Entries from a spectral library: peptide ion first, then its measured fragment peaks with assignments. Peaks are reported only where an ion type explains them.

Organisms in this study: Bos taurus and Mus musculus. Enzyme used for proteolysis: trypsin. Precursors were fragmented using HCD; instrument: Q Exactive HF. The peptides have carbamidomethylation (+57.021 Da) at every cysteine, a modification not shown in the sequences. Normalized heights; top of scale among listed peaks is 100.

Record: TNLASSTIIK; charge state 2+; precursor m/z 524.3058
74.0605	15	a(1)
86.0969	29	immonium L/I
87.0556	19	immonium N
129.1029	10	y(1)-H2O
147.1129	12	y(1)
198.0875	12	b(2)-H2O
199.0712	10	b(2)-NH3
216.0978	100	b(2)
260.1969	12	y(2)
329.1824	12	b(3)
648.3944	23	y(6)
719.4291	31	y(7)
832.5145	13	y(8)
ID confidence: 99%

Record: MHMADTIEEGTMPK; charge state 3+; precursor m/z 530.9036
110.0715	16	immonium H
129.1026	24	y(1)-H2O
130.0869	8	y(1)-NH3
147.1129	20	y(1)
225.1236	11	internal IE-H2O
226.1547	16	y(2)-H2O
243.1333	13	internal IE
244.1655	100	y(2)
269.1070	35	b(2)
375.2062	14	y(3)
400.1470	24	b(3)
455.1735	7	internal HMAD
471.1869	7	b(4)
533.2753	28	y(5)
586.2115	16	b(5)
659.2664	6	a(6)
662.3182	21	y(6)
669.2438	24	b(6)-H2O
687.2579	27	b(6)
773.3478	12	y(7)-H2O
791.3614	28	y(7)
ID confidence: 99%